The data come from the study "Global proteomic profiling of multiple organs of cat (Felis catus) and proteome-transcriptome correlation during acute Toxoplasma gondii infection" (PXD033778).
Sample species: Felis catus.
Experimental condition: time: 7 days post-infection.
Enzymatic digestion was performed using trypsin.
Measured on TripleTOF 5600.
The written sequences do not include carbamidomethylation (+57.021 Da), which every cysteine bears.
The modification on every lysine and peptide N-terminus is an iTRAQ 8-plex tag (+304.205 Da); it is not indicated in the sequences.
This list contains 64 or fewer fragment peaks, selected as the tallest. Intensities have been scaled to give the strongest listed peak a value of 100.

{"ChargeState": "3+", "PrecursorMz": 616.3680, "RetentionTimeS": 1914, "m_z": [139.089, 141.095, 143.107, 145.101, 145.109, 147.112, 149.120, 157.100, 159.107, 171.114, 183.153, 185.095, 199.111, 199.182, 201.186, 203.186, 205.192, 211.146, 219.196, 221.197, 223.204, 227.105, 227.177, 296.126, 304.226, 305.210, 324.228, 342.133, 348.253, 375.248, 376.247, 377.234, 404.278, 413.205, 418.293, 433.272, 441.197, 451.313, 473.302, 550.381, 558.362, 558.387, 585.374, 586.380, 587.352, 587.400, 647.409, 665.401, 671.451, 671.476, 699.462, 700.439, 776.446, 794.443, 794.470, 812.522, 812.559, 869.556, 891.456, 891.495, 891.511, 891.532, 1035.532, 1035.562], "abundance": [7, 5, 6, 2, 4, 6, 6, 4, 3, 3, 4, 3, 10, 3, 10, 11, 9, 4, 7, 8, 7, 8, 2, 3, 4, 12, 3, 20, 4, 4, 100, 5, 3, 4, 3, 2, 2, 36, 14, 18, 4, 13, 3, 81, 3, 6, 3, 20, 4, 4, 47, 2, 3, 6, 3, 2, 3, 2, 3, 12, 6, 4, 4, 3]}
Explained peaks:
  451.313 y1
  550.381 y2
  665.401 y3
  794.443 y4
  891.511 y5
  1035.562 y7
  376.247 b1
  473.302 b2
  586.380 b3
  699.462 b4
  812.559 b5
  869.556 b6
  647.409 y3-H2O
  776.446 y4-H2O
  348.253 a1
  558.387 a3
  305.210 intact tag
What it could be:
* APIILGSPEDVK, almost certain, 99%
Mods: only the fixed ones
Formula: C70[13C]14H143N19[15N]2O24
Calculated mass: 1846.1025 Da
Precursor error: -11.0 ppm
Matched intensity: 61%
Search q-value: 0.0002
Species: Felis catus
Measured neutral mass: 1846.082 Da